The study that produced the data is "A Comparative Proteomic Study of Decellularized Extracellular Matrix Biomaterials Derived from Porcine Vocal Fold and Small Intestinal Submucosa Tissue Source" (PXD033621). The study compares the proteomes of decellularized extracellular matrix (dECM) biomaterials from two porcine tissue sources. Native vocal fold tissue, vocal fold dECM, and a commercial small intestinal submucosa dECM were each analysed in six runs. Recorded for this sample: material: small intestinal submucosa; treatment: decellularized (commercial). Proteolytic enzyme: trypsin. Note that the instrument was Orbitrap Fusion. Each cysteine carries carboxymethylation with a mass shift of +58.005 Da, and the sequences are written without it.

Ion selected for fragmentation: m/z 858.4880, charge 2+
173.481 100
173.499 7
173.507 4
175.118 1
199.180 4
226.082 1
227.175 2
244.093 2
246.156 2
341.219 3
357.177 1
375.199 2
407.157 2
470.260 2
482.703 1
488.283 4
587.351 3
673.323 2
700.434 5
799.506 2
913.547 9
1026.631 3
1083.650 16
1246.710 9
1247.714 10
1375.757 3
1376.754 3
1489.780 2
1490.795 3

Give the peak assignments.
175.118 = y1, 246.156 = y2, 375.199 = y3, 488.283 = y4, 587.351 = y5, 700.434 = y6, 799.506 = y7, 913.547 = y8, 1026.631 = y9, 1083.650 = y10, 1246.710 = y11, 1375.757 = y12, 227.175 = b2, 341.219 = b3, 470.260 = b4, 673.323 = b6-NH3, 199.180 = a2, 357.177 = int LNE, 407.157 = int NEY, 1247.714 = y11 isotope, 1376.754 = y12 isotope

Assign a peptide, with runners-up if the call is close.
LLNEYGINVLVLEAR - confident

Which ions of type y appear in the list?
y1, y2, y3, y4, y5, y6, y7, y8, y9, y10, y11 and y12.

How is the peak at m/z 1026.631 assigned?
It is y9 at m/z 1026.631: the last 9 residues (INVLVLEAR), charge 1+.